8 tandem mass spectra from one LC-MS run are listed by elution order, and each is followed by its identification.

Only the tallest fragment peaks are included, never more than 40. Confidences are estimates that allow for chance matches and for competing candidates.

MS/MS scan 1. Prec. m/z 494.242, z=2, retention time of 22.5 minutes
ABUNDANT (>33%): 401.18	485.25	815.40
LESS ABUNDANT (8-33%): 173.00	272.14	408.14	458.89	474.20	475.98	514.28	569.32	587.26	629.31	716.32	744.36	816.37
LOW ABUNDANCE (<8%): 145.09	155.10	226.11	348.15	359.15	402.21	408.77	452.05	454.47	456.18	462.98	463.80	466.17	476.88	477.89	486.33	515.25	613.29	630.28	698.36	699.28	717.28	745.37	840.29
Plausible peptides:
- ATADDIEPR (secure, 99%)
Elemental formula: C40H66N12O17; Bonds covered: 7 of 8; Source protein: Carbamoyl phosphate synthase large chain (carB, A0A7W7ZDL1)
Labelled peaks: y2 (272.14), y3 (401.18), y4 (514.28), y5 (629.31), y6 (744.36), y7 (815.40), y7++ (408.14), y8++ (458.89), b2 (173.00), b4 (359.15), b5 (474.20), b6 (587.26), b7 (716.32), b2-H2O (155.10), b3-H2O (226.11), b5-H2O (456.18), b6-H2O (569.32), b7-H2O (698.36), a2 (145.09), prec-H2O++ (485.25), y3 13C (402.21), y4 13C (515.25), y5 13C (630.28), b7 13C (717.28), y6 13C (745.37), y7 13C (816.37)

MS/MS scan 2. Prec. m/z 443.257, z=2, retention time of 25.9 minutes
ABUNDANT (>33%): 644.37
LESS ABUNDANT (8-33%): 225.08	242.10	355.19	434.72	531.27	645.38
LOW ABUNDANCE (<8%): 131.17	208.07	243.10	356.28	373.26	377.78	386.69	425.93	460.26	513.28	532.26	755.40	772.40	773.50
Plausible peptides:
- IQLASPEK (secure, 99%)
Elemental formula: C39H68N10O13; Bonds covered: 5 of 7
Labelled peaks: y3 (373.26), y4 (460.26), y5 (531.27), y6 (644.37), y7 (772.40), y7++ (386.69), b2 (242.10), b3 (355.19), y7-NH3 (755.40), y7-H2O++ (377.78), b2-NH3 (225.08), y5 13C (532.26), y6 13C (645.38), y7 13C (773.50)

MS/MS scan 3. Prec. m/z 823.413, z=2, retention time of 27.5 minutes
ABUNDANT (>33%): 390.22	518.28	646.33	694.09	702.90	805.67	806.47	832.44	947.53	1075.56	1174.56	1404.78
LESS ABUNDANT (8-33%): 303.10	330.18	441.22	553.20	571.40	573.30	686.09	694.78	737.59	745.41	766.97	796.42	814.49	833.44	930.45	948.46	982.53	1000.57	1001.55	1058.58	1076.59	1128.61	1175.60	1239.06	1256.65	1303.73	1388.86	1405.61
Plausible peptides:
- IQTEVQDSVQQSQR (secure, 99%)
Elemental formula: C66H112N22O27; Bonds covered: 12 of 13
Labelled peaks: y2 (303.10), y3 (390.22), y4 (518.28), y5 (646.33), y6 (745.41), y7 (832.44), y8 (947.53), y9 (1075.56), y10 (1174.56), y11 (1303.73), y12 (1404.78), y12++ (702.90), y13++ (766.97), b5 (571.40), b9 (1000.57), b10 (1128.61), b11 (1256.65), y8-NH3 (930.45), y9-NH3 (1058.58), b5-H2O (553.20), b7-H2O (796.42), b9-H2O (982.53), y7 13C (833.44), y8 13C (948.46), y9 13C (1076.59), y10 13C (1175.60), y12 13C (1405.61)

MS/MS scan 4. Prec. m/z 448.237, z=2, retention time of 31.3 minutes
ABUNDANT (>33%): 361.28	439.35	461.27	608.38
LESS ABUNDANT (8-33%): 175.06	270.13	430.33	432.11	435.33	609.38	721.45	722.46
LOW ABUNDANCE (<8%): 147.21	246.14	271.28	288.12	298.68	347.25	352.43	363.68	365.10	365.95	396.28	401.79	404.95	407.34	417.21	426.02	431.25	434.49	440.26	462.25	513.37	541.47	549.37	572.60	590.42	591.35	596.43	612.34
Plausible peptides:
- SSLFNTAR (secure, 99%)
Elemental formula: C38H62N12O13; Bonds covered: 5 of 7
Labelled peaks: y2 (246.14), y3 (347.25), y4 (461.27), y5 (608.38), y6 (721.45), y6++ (361.28), b3 (288.12), b4 (435.33), b5 (549.37), y5-H2O (590.42), y5-NH3 (591.35), b3-H2O (270.13), b4-H2O (417.21), a2 (147.21), b2 or y1 (175.06), prec-H2O++ (439.35), y4 13C (462.25), y5 13C (609.38), y6 13C (722.46)

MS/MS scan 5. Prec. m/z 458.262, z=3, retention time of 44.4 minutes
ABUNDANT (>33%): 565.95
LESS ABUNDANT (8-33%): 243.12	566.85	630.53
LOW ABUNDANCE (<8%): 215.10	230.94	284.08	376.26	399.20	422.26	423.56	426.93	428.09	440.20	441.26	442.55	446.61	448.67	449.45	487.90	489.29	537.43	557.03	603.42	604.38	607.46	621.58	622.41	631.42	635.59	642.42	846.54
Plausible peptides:
- LEGVKIEDLGTAK (secure, 99%)
Elemental formula: C60H105N15O21; Bonds covered: 4 of 12
Labelled peaks: y6 (604.38), y9++ (487.90), y11++ (565.95), y12++ (630.53), b2 (243.12), y11-H2O++ (557.03), y12-H2O++ (621.58), a2 (215.10)

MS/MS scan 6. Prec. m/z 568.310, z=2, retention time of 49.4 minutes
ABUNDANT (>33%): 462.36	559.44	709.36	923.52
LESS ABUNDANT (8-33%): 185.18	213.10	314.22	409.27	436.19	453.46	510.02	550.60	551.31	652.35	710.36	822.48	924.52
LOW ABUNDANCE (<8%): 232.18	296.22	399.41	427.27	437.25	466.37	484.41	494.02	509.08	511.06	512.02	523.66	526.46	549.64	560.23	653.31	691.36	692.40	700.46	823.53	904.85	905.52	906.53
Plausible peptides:
- LVTLGTDGFGR (secure, 99%)
Elemental formula: C50H82N14O16; Bonds covered: 8 of 10
Labelled peaks: y2 (232.18), y4 (436.19), y5 (551.31), y6 (652.35), y7 (709.36), y8 (822.48), y9 (923.52), y9++ (462.36), y10++ (512.02), b2 (213.10), b3 (314.22), b4 (427.27), b5 (484.41), b7 (700.46), y7-H2O (691.36), y9-H2O (905.52), y9-H2O++ (453.46), b3-H2O (296.22), b4-H2O (409.27), b5-H2O (466.37), a2 (185.18), a4 (399.41), prec-H2O++ (559.44), y4 13C (437.25), y6 13C (653.31), y7 13C (710.36), y8 13C (823.53), y9 13C (924.52)

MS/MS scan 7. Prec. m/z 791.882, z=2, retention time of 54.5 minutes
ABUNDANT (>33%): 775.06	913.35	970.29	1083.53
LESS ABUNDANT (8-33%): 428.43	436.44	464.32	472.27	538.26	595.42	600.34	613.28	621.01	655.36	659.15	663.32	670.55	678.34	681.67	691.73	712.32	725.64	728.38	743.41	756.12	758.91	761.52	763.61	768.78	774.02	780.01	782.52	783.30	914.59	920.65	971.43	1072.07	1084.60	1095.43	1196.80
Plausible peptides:
- GTDILLGGNSDFM[+15.9949]AR (secure, 99%)
Elemental formula: C66H107N19O24S; Bonds covered: 6 of 14; Source protein: Protein translocase subunit SecA (secA, A0A4Q0T680)
Labelled peaks: y5 (655.36), y8 (913.35), y9 (970.29), y10 (1083.53), y11 (1196.80), y14++ (763.61), b6 (613.28), b7 (670.55), b6-H2O (595.42), a5 (472.27), y9 13C (971.43), y10 13C (1084.60)

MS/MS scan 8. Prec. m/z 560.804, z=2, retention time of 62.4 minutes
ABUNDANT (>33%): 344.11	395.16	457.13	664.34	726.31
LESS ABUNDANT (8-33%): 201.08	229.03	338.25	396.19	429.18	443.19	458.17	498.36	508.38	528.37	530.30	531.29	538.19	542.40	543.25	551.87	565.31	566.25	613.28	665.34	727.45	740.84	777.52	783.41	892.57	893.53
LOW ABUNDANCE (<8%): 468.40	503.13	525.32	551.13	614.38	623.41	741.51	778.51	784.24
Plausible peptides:
- DIDIVGIGYR (secure, 99%)
Elemental formula: C50H81N13O16; Bonds covered: 8 of 9; Source protein: Large ribosomal subunit protein uL6 (rplF, A0A4Q0SVQ7)
Labelled peaks: y2 (338.25), y3 (395.16), y4 (508.38), y5 (565.31), y6 (664.34), y7 (777.52), y8 (892.57), y9++ (503.13), b2 (229.03), b3 (344.11), b4 (457.13), b6 (613.28), b7 (726.31), b8 (783.41), b5-H2O (538.19), a2 (201.08), a4 (429.18), prec-H2O++ (551.87), y3 13C (396.19), b4 13C (458.17), b6 13C (614.38), y6 13C (665.34), b7 13C (727.45), y7 13C (778.51), b8 13C (784.24), y8 13C (893.53)

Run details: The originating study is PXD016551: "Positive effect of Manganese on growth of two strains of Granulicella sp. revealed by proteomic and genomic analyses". The biological material was derived from Granulicella sp. The sample: strain: WH15; genome: CP042596; material: cells (cytosolic protein extract); time: day 4 of growth; medium: PSYL5 medium. Cleavage enzyme: trypsin. Instrument used: LTQ Orbitrap Velos. Fragmentation used: CID. Fragment tolerance: 0.5 m/z.